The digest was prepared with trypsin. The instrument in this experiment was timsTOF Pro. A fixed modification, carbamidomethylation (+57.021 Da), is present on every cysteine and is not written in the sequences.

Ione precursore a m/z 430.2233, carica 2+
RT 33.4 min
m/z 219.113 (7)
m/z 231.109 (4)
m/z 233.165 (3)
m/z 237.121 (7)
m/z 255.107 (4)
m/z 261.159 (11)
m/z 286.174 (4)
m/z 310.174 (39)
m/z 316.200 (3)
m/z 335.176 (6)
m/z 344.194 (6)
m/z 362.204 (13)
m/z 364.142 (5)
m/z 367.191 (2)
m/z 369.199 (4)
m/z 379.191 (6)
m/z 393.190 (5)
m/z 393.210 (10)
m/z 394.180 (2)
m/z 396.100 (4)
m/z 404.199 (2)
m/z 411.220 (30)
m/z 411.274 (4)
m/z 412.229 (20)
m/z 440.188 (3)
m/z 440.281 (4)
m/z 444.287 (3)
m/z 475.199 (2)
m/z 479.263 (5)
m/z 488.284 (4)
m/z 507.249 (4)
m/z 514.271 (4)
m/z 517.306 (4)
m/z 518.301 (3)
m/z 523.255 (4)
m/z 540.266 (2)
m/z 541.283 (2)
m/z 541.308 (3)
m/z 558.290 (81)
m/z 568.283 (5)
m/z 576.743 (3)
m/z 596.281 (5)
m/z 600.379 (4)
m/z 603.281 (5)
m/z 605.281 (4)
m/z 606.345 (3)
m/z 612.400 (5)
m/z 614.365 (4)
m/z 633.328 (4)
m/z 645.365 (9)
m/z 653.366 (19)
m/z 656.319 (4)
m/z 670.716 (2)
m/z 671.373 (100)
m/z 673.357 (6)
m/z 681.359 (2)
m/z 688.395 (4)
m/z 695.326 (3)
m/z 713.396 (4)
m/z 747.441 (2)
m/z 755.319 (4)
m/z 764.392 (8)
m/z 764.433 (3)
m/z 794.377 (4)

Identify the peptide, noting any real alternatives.
#1 GMLFTYK [98%]

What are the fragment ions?
y2 (310.174), y3 (411.220), y4 (558.290), y5 (671.373), y3-H2O (393.210), y5-H2O (653.366), b6-H2O (695.326), LF-CO internal (233.165), LF internal (261.159)

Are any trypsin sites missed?
It has none.

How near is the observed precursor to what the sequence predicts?
Error in ppm: +1.3 (calculated m/z 430.2228).